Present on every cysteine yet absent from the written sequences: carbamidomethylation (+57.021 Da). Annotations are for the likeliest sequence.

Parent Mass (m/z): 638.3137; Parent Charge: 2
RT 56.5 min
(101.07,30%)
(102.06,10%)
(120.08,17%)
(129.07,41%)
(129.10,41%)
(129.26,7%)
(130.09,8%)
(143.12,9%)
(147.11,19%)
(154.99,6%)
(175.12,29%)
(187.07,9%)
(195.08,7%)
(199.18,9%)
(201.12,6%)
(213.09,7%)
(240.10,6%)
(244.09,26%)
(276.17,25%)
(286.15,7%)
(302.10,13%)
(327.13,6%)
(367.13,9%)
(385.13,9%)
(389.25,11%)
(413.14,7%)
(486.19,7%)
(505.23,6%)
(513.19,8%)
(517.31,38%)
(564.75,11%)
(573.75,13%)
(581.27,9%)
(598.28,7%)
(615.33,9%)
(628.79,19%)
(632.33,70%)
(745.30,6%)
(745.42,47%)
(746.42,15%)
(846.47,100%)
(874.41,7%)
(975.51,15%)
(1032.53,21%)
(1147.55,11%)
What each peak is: a_2 = 101.07, imm(E) = 102.06, b_2 = 129.07, y_1 = 175.12, int. AD = 187.07, b_3 = 244.09, y_2 = 276.17, int. DGE = 302.10, y_3 = 389.25, b_6-H2O = 513.19, y_4 = 517.31, y_5 = 632.33, y_6 = 745.42, y_7 = 846.47, y_8 = 975.51, y_9 = 1032.53, y_10 = 1147.55
Candidates, best first:
1) GADGETIDQITR | 99%
Mods: none
Calculated monoisotopic mass: 1274.6103 Da
Precursor error: +2.0 ppm
Bond coverage: 10 of 11
Protein's organism: Bacillus atrophaeus
Neutral mass: 1274.613 Da
Stretches of unproven order: G1-A2

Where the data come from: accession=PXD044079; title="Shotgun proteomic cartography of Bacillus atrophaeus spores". Derived from Bacillus atrophaeus ATCC 9372. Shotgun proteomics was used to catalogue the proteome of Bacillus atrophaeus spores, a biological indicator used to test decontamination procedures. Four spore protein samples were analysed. The sample: strain: ATCC 9372; material: spores; extract: SDS-PAGE single band, trypsin digest. Proteolytic enzyme: trypsin. Source instrument: Q Exactive HF.